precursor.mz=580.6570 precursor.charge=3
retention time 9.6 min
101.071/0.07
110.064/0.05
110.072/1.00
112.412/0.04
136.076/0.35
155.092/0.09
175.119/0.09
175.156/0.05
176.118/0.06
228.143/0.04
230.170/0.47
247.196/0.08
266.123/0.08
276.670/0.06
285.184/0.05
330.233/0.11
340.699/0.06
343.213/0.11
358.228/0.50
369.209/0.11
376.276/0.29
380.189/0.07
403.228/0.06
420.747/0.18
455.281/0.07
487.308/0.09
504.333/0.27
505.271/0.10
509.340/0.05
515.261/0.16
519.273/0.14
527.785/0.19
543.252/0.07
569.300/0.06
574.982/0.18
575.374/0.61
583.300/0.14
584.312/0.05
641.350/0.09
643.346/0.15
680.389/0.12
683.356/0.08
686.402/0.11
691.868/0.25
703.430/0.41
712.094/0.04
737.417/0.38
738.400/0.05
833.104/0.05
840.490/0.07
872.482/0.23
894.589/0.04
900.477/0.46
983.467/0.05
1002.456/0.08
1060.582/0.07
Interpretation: [+229.1629]-QPPQGYHQAQK[+229.1629]
Certainty: 99%
Modifications: a TMT 6/10/11-plex tag on the N-terminus and a TMT 6/10/11-plex tag on K11
Matched intensity: 77%
Backbone bonds with an ion: 9 of 10
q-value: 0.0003
Protein match: BAG cochaperone 3 (BAG3, A0A8V0X9C2)
Protein's organism: Gallus gallus
Measured neutral mass: 1738.949 Da
Order not shown by the fragments: P3-Q4
Fragment matches: imm. Q = 101.071 | imm. H = 110.072 | imm. Y = 136.076 | tag ion = 230.170 | HQ internal = 266.123 | a(1)+ = 330.233 | b(1)+ = 358.228 | y(1)+ = 376.276 | y(5)++ = 420.747 | b(2)+ = 455.281 | y(2)-NH3+ = 487.308 | y(2)+ = 504.333 | b(7)++ = 519.273 | parent-NH3+++ = 574.982 | y(3)+ = 575.374 | b(8)++ = 583.300 | y(9)++ = 643.346 | b(4)+ = 680.389 | y(10)-NH3++ = 683.356 | y(4)-NH3+ = 686.402 | y(10)++ = 691.868 | y(4)+ = 703.430 | b(5)+ = 737.417 | y(5)+ = 840.490 | a(6)+ = 872.482 | b(6)+ = 900.477 | y(7)+ = 1060.582

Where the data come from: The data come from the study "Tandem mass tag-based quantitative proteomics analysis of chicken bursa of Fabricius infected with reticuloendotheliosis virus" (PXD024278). The sample is from Gallus gallus. Sample conditions: strain: specific-pathogen-free chicken; material: bursa of Fabricius; fraction: 5. The protein sample was treated with trypsin for digestion. Instrument: Q Exactive Plus, HCD.